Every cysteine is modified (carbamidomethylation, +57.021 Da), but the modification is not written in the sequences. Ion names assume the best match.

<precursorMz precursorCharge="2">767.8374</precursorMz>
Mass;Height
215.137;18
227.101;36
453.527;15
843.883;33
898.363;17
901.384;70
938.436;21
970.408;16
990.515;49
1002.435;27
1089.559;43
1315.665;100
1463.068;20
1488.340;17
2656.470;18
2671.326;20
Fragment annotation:
y7	901.384
y8 +T	1002.435
y8-CH4SO	938.436
Top candidate: CTTGLTPM[Oxidation]DYFGR
Assignment confidence: weak, 60%
Runners-up: n/a
Observed mass: 1533.660 Da

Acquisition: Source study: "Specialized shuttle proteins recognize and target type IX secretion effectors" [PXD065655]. Origin (species): Flavobacterium johnsoniae. Sample details: strain: CJ1827 (streptomycin-resistant derivative of ATCC 17061); material: cell lysate; medium: Casitone Yeast Extract (CYE); extract: anti-GFP co-immunoprecipitation after DSSO cross-linking. Digest: trypsin. Instrument = Q Exactive Plus. Fragments with a clear isotope pattern were recalculated as singly charged ions.